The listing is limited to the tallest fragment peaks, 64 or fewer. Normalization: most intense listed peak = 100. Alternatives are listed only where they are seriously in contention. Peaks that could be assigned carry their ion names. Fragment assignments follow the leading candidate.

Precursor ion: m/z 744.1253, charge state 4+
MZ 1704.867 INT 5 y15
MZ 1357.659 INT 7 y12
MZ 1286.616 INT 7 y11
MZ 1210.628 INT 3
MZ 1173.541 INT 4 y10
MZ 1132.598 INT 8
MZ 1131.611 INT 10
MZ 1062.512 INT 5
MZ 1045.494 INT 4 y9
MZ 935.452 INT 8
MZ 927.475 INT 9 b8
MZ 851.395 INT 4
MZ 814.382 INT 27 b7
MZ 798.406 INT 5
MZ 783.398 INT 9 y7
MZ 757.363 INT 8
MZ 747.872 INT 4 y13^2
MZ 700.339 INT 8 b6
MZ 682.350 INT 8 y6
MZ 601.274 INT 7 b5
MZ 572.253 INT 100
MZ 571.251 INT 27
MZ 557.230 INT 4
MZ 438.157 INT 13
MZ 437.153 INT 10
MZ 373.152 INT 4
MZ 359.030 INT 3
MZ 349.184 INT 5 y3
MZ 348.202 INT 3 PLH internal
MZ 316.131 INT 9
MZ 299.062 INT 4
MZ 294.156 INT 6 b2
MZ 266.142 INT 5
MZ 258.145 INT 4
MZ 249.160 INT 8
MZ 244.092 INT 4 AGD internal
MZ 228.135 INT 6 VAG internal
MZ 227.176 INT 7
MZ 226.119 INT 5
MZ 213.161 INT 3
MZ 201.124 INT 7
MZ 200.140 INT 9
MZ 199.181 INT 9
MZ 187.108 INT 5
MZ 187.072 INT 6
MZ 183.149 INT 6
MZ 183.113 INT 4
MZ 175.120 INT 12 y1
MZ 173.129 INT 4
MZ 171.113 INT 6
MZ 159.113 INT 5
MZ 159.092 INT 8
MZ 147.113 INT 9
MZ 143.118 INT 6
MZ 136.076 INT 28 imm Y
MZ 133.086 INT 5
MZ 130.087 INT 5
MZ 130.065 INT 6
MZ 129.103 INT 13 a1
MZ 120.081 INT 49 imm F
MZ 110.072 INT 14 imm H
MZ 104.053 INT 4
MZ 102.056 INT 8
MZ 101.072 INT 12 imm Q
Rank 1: (cam)-VHGSYVNIVAGDPLHALQDFTGYISSR
Match confidence: 40%
Alternatives: VH(cam)GSYVNIVAGDPLHALQDFTGYISSR [35%]

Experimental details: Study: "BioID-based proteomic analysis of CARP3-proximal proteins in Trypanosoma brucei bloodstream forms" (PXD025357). Source organism: Trypanosoma brucei. Conditions of this sample: material: cells; time: bloodstream form. Protease for the digest: trypsin. The mass spectrometer used for acquisition was Q Exactive. Processing: isotope clusters collapsed and converted to charge 1; other peaks left as measured.